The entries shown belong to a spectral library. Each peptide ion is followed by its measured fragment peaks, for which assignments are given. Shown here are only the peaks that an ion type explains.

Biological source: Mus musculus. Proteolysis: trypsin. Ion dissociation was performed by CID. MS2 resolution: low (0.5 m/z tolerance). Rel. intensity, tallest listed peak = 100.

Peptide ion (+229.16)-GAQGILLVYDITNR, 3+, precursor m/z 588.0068
289.2 [14] y2;
385.4 [15] b6^2;
390.1 [10] y3;
440.8 [5] y7^2;
441.9 [48] b7^2;
491.5 [100] b8^2;
503.3 [7] y4;
573.1 [35] b9^2;
582.3 [22] p-18^3;
618.2 [12] y5;
619.2 [3] y5 M+1;
630.5 [9] b10^2;
656.2 [6] b5;
687.1 [27] b11^2;
737.6 [52] b12^2;
769.3 [11] b6;
781.2 [29] y6;
782.2 [15] y6 M+1
Est. probability: 0.99